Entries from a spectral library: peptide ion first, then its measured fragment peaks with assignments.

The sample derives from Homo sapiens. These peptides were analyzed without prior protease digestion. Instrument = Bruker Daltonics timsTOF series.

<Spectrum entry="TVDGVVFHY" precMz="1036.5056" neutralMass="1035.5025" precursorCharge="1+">
<mz>273.1260 285.1310 319.1350 353.1810 355.1530 356.2090 371.1900 373.1680 384.1990 404.7710 419.2380 427.2240 444.2390 448.1920 454.2250 466.2010 472.2340 475.2120 490.2670 512.2940 518.2650 526.2410 529.1350 537.2590 546.2880 553.2930 565.2720 571.3070 574.2520 575.2720 578.3920 591.3160 592.3000 601.2860 620.3060 649.3720 655.4590 656.3260 664.3340 672.3750 673.3650 675.3410 690.3700 700.3610 701.2350 718.3690 721.3630 756.3440 801.3300 809.4410 810.4060 827.4340 836.3820 837.4030 855.4300 873.4450 936.4840 945.4500 990.5130 992.4650 1018.4960 1019.4940 1039.8340 1042.0551</mz>
<ab>3 13 63 5 11 4 5 12 10 3 5 6 14 4 28 55 25 4 3 4 26 16 4 5 5 18 75 23 6 4 3 4 6 14 5 3 3 10 8 4 7 5 8 21 3 16 45 3 5 4 18 47 17 39 100 13 4 5 6 7 17 39 4 3</ab>
<assignment>"" "int(FH)" "y(2)" "" "b(4)-H2O" "" "int(VDGV)" "b(4)" "int(VFH)" "" "" "" "a(5)" "y(3)-H2O" "b(5)-H2O" "y(3)" "b(5)" "" "" "" "" "" "" "" "" "b(6)-H2O" "y(4)" "b(6)" "" "" "" "" "" "" "" "" "" "" "y(5)" "" "" "" "a(7)" "b(7)-H2O" "" "b(7)" "y(6)" "" "" "" "" "a(8)" "y(7)" "b(8)-H2O" "b(8)" "" "" "" "" "" "precursor-H2O" "precursor-NH3" "" ""</assignment>
</Spectrum>
Confidence in the match: 99%

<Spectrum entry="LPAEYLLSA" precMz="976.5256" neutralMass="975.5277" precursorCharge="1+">
<mz>298.1350 299.1380 359.1300 365.2040 367.2100 383.2200 390.2340 406.1910 407.2250 411.2130 424.2130 430.1540 433.1970 435.2130 436.1640 450.1490 451.2680 459.2340 461.2010 477.2300 478.2900 479.2280 493.2410 494.2240 503.2590 519.2740 521.2560 525.2950 528.2460 536.1510 546.2850 556.2700 562.1360 563.2760 565.2510 566.3010 567.2900 574.2810 588.3120 592.3610 616.3020 636.1700 642.3430 643.2870 659.3750 661.3170 670.3530 687.3660 734.3120 750.3040 755.4330 756.3860 757.3990 772.4540 774.4740 800.4470 860.4730 863.4320 869.4730 871.4630 887.4840 958.4980 978.4340 978.5320</mz>
<ab>3 4 3 5 3 5 5 5 7 10 5 3 7 7 5 3 3 3 20 3 4 4 5 3 6 3 3 3 3 3 38 6 4 4 5 30 12 71 3 3 6 3 8 5 35 4 5 100 3 3 5 14 4 20 6 35 5 12 9 3 8 3 8 3</ab>
<assignment>"int(PAE)" "" "" "" "" "a(4)" "int(YLL)" "int(EYL)" "" "b(4)" "" "" "" "" "" "" "" "" "int(PAEY)" "int(AEYL)" "" "" "" "" "" "int(EYLL)" "" "" "" "" "a(5)" "b(5)-H2O" "" "" "" "y(5)" "" "b(5)" "" "" "" "" "" "" "a(6)" "" "" "b(6)" "" "" "" "" "" "a(7)" "" "b(7)" "" "y(8)" "b(8)-H2O" "" "b(8)" "precursor-H2O" "" ""</assignment>
</Spectrum>
Confidence in the match: 99%

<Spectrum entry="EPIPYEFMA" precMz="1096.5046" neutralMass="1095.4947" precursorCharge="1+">
<mz>261.1250 362.1720 378.1480 385.1580 390.1600 401.1900 405.1290 409.1610 421.1700 437.2260 448.1370 456.1360 474.1500 483.2460 503.2140 504.1330 510.2240 516.2210 526.2040 527.2190 529.2420 537.2280 545.2620 547.2600 552.2260 554.2930 567.2890 582.2910 592.2570 598.2420 601.2550 621.2220 629.2240 631.2490 635.2470 647.3020 660.2590 666.2990 668.2760 669.2720 682.3070 687.1630 702.2960 711.3290 713.3330 725.2510 729.3400 739.3420 743.2520 757.3180 797.3190 824.3170 858.4200 871.4060 876.4070 890.3680 960.4080 967.4620 1007.4550 1016.6020 1017.4760 1060.4730 1080.4580 1098.4460</mz>
<ab>5 5 5 5 19 5 4 8 8 5 6 5 6 5 6 6 4 4 4 9 6 30 5 6 9 14 5 9 11 5 5 5 7 9 4 5 8 7 5 12 14 4 6 21 4 4 7 6 4 100 6 4 5 8 12 5 4 4 20 4 5 4 4 14</ab>
<assignment>"" "" "" "" "int(PYE)" "" "" "" "" "b(4)" "" "" "" "" "" "" "" "" "" "" "" "int(PYEF)" "" "" "" "" "" "b(5)-H2O" "" "" "" "" "" "" "" "" "y(5)" "" "int(PYEFM)" "" "" "" "" "b(6)-H2O" "" "" "b(6)" "" "" "y(6)" "" "" "b(7)-H2O" "" "b(7)" "" "" "y(8)" "b(8)" "" "" "" "" ""</assignment>
</Spectrum>
Confidence in the match: 99%

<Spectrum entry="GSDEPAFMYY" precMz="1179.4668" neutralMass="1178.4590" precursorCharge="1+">
<mz>389.1200 419.1990 442.1720 447.1950 449.1800 464.2270 466.1600 471.1200 491.1660 493.1930 505.2080 519.1130 523.2150 535.1900 540.2150 542.2000 545.1560 557.2110 560.2180 563.2450 575.2420 582.2660 606.2720 610.2580 614.2480 616.2930 619.2600 623.2630 632.0740 632.2720 648.2920 656.2420 658.2460 659.1700 660.2810 668.2770 676.2910 677.1290 683.2700 686.2650 688.2810 689.2620 691.2800 702.2810 704.2840 717.2040 739.2380 741.3190 757.2830 759.3220 763.3120 772.2840 787.3580 789.3250 791.3370 794.3680 807.3280 817.3190 835.3220 851.3310 970.3950 980.3800 998.3840 1161.4500</mz>
<ab>7 6 5 6 8 5 6 5 14 5 5 8 5 6 8 6 5 19 6 5 5 9 8 18 6 8 5 15 5 8 7 5 7 6 5 8 13 5 7 8 6 12 7 5 100 5 8 8 5 11 10 6 5 9 48 7 14 18 78 5 11 6 50 5</ab>
<assignment>"" "" "int(FMY)" "int(PAFM)" "" "" "" "" "" "" "" "" "" "" "" "" "" "b(6)" "" "" "" "" "" "int(PAFMY)" "" "" "" "" "" "" "" "" "" "" "" "" "a(7)" "" "" "b(7)-H2O" "" "" "" "" "b(7)" "" "" "" "" "" "" "" "" "" "y(6)" "" "a(8)" "b(8)-H2O" "b(8)" "" "a(9)" "b(9)-H2O" "b(9)" "precursor-H2O"</assignment>
</Spectrum>
Confidence in the match: 99%